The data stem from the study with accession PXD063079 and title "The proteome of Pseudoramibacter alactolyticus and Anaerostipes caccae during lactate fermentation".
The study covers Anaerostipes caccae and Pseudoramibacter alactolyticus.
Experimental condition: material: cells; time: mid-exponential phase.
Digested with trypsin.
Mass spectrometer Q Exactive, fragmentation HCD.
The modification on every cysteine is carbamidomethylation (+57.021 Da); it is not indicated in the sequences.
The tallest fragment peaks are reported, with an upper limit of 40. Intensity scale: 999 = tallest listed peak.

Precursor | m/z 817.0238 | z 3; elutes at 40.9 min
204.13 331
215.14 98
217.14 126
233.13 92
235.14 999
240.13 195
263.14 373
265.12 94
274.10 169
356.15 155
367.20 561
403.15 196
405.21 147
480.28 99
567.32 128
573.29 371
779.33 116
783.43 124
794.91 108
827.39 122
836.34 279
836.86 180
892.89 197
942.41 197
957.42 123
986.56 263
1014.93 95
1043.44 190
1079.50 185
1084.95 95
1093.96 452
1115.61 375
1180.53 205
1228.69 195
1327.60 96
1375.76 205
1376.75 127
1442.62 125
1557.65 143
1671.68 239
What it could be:
1. VYTGDEINDDFTHDEMSIYGK (prob. 99%)
Theoretical neutral mass: 2448.0427 Da | Mass error: +2.8 ppm | Intensity explained: 68% | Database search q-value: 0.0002 | Organism: Anaerostipes caccae | Order not fixed by the main ion series: V1-Y2, E15-M16, G20-K21
Fragment ions:
204.13	y2
235.14	a2
263.14	b2
265.12	internal-YT
274.10	internal-TGD
367.20	y3
403.15	internal-TGDE
480.28	y4
567.32	y5
779.33	y13^2
827.39	y7
836.34	y14^2
892.89	y15^2
942.41	y8
957.42	y16^2
1014.93	y17^2
1043.44	y18^2
1079.50	y9
1084.95	y19-H2O^2
1093.96	y19^2
1180.53	y10
1327.60	y11
1442.62	y12
1557.65	y13
1671.68	y14